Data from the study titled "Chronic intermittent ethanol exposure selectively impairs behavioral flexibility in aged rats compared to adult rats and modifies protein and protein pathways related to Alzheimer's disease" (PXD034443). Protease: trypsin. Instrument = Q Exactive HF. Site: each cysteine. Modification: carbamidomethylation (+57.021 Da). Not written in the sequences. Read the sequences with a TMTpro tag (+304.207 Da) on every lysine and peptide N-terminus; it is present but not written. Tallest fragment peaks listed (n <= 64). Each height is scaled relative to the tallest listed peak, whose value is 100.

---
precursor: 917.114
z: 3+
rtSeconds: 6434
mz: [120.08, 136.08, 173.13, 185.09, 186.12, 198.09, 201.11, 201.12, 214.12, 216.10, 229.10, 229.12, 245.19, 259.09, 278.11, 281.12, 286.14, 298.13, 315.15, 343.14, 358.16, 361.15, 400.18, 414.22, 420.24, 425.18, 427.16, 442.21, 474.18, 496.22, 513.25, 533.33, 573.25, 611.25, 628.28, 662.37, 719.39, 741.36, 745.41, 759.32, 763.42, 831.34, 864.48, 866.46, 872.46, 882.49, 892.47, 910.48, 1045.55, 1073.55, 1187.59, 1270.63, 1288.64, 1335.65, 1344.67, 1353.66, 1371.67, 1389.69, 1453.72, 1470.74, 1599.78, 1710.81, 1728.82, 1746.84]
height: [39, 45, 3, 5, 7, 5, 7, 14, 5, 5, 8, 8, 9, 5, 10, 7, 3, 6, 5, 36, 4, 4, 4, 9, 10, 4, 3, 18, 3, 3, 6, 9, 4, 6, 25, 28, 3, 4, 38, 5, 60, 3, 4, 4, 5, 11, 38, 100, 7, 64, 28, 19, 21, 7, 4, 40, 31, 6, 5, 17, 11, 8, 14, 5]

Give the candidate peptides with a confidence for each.
DIETFYNTTVEEMPMNVADLI (0.99)

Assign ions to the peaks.
mz,ion
245.19,y2
872.46,y8
420.24,b1
533.33,b2
662.37,b3
763.42,b4
910.48,b5
1073.55,b6
1187.59,b7
1288.64,b8
1389.69,b9
1746.84,b12
745.41,b4-18
892.47,b5-18
1270.63,b8-18
1371.67,b9-18
1470.74,b10-18
1599.78,b11-18
1728.82,b12-18
882.49,a5
1045.55,a6
173.13,int TV-28
186.12,int NV-28
198.09,int NT-18
201.11,int MP-28
201.12,int TV
214.12,int NV
216.10,int NT
229.10,int MP
229.12,int VE
259.09,int EE
278.11,int YN
286.14,int VAD
343.14,int PMN
358.16,int VEE
400.18,int NVAD
425.18,int FYN
442.21,int PMNV
474.18,int MPMN
513.25,int PMNVA
628.28,int PMNVAD
120.08,immonium F
136.08,immonium Y

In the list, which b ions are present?
b1, b2, b3, b4, b5, b6, b7, b8, b9 and b12.

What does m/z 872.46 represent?
That's y8 at m/z 872.46, in other words the last 8 residues (PMNVADLI), charge 1+.

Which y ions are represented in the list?
y2 and y8.

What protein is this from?
Eukaryotic initiation factor 4A-II (Eif4a2, Q5RKI1), residues 387 to 407.